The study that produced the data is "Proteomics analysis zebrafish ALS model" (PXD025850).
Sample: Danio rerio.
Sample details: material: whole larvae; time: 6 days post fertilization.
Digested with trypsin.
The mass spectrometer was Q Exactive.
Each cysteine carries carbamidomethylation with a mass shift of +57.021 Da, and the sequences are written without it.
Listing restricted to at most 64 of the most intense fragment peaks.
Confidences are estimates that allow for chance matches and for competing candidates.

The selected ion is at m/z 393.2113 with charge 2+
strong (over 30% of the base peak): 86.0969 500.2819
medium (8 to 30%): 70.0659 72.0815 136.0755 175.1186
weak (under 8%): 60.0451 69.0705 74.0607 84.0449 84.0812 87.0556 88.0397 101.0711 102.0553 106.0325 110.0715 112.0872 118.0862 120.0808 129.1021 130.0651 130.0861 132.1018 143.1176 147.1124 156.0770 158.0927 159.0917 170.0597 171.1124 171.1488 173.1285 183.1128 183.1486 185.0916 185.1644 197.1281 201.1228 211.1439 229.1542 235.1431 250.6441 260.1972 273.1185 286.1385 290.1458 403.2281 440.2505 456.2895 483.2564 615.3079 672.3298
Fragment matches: y(1) 175.12, y(2) 290.15, y(3) 403.23, y(4) 500.28, y(4)^2 250.64, y(5) 615.31, y(6) 672.33, b(2) 171.11, b(3) 286.14, y(1)-NH3 158.09, y(2)-NH3 273.12, y(4)-NH3 483.26, a(2) 143.12, internal-PL-CO 183.15, internal-PL 211.14, Imm-P 70.07, Imm-L/I 86.10, Imm-D 88.04, Imm-R-NH3 112.09
Top hit: IGDPLDR 99%
PTMs: none | Precursor mass error: +0.2 ppm | Share of listed intensity explained: 62% | Cleavages seen: 6 of 6 | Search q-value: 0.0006 | Precursor neutral mass: 784.408 Da